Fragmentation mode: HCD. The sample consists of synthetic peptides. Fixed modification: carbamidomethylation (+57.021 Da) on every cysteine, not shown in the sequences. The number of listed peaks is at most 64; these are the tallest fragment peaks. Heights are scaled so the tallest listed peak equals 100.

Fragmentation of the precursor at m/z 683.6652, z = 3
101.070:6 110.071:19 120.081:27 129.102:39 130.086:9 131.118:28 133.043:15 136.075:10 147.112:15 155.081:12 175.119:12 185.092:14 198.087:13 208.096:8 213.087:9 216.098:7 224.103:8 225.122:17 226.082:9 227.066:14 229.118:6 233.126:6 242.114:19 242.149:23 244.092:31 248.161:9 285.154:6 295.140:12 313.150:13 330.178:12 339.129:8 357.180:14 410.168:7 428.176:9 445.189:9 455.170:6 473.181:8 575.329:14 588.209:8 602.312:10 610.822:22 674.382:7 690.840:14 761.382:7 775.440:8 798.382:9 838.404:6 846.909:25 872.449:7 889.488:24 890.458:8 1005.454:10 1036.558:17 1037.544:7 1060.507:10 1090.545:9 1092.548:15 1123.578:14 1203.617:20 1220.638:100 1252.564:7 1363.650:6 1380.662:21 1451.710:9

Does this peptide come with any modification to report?
No, none to report.

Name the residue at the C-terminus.
Lysine (K)

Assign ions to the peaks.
{"Q immonium": 101.07, "F immonium": 120.08, "y1-H2O": 129.10, "y1-NH3": 130.09, "C(cam) immonium": 133.04, "y1": 147.11, "internal PG": 155.08, "internal PS": 185.09, "internal NT-H2O": 198.09, "internal DP": 213.09, "internal NT": 216.10, "internal PGS-H2O": 224.10, "b2-NH3": 225.12, "internal PGS": 242.11, "b2": 242.15, "internal QD": 244.09, "internal PGSA": 313.15, "b3": 357.18, "internal PGSAC": 473.18, "y5": 575.33, "y11-NH3++": 602.31, "y11++": 610.82, "y6": 674.38, "y12++": 690.84, "y7": 775.44, "y15++": 798.38, "y16-NH3++": 838.40, "y16++": 846.91, "y8-NH3": 872.45, "y8": 889.49, "y9": 1036.56, "y10": 1123.58, "y11-NH3": 1203.62, "y11": 1220.64, "y12-NH3": 1363.65, "y12": 1380.66, "y13": 1451.71}

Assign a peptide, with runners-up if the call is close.
IQDPGSACPSFNTVRQGSK, very strong, 99%

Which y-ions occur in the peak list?
y1, y5, y6, y7, y8, y9, y10, y11, y12, y13, y15 and y16.